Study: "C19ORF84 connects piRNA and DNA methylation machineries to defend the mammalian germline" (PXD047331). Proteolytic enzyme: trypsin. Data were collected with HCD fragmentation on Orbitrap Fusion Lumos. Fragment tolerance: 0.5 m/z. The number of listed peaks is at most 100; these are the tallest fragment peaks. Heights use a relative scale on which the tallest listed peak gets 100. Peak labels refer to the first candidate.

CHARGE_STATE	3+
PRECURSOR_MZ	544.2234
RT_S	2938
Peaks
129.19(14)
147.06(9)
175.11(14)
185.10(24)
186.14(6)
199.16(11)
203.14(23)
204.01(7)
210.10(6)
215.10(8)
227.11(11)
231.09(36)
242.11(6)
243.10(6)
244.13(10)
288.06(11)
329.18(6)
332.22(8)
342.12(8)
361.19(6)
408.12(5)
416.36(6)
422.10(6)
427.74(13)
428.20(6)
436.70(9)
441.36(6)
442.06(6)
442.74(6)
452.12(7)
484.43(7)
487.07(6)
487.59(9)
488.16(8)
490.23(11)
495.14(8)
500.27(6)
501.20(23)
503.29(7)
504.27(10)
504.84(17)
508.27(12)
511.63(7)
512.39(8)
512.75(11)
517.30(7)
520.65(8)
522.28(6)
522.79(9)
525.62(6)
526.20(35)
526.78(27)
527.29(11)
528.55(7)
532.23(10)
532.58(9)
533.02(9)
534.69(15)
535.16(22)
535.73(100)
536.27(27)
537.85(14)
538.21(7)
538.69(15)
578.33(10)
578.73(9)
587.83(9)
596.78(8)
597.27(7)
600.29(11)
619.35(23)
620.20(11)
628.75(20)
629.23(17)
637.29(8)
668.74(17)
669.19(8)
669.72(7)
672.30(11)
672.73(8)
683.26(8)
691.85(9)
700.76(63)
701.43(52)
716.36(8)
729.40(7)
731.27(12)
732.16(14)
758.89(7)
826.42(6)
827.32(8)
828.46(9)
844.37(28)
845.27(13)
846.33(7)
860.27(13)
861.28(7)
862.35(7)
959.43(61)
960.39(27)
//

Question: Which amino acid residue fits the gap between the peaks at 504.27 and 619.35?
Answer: The two peaks differ by 115.08; this matches aspartate (D), residue mass 115.03.

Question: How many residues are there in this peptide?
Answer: A total of 15 residues.

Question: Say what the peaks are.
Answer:
y1-H2O	129.19
y1	147.06
a2	203.14
b2	231.09
b3	288.06
y3	332.22
y5	504.27
y9++	504.84
y10++	578.33
y6	619.35
y6 isotope	620.20
y11++	628.75
y12++	672.30
y13++	700.76

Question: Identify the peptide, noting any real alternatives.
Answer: DDGSTM(ox)M(ox)EIDGDKGK 99%

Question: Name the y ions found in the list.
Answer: y1, y3, y5, y6, y9, y10, y11, y12 and y13.